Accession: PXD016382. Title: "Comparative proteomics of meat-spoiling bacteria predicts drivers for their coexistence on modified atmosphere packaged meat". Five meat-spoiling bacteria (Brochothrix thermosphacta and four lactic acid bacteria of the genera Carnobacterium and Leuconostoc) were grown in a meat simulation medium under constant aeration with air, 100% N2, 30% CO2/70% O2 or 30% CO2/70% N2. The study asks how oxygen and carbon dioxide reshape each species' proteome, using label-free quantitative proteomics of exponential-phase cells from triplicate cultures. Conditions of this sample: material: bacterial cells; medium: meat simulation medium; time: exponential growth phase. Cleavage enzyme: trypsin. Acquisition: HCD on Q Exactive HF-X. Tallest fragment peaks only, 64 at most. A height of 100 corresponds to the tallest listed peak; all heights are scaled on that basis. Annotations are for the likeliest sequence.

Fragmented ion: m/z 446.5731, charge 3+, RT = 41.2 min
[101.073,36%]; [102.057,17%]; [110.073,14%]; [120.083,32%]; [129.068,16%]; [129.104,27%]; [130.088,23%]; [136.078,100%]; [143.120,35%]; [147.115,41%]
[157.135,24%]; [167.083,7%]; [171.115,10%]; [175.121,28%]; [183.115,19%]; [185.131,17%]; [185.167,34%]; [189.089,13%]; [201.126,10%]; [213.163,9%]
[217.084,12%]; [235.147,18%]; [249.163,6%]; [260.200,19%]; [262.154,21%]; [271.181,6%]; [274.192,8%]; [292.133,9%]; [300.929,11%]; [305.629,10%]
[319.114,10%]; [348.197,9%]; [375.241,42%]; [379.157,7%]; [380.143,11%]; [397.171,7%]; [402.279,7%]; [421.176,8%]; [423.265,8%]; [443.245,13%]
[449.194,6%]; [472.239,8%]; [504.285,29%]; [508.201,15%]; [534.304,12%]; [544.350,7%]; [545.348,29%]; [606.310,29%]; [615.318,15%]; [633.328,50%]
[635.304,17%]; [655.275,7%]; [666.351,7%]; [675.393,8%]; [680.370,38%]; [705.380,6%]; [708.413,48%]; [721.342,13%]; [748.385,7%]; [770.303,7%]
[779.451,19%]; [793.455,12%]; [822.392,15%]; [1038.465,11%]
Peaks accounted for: 101.07 [Q immonium], 102.06 [E immonium], 136.08 [Y immonium], 175.12 [y1+], 262.15 [y2+], 375.24 [y3+], 443.25 [b3+], 504.29 [y4+], 606.31 [b4+], 615.32 [y5-H2O+], 633.33 [y5+], 705.38 [b5+]
Assignment: KWQYVEEISR
Chance of being right: 99%
Theoretical neutral mass: 1336.6776 Da | Precursor mass error: +14.9 ppm | Explained intensity: 33% | Bonds covered: 7 of 9 | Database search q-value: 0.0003 | Protein's organism: Carnobacterium maltaromaticum | Neutral mass: 1336.697 Da | Stretches of unproven order: K1-Q3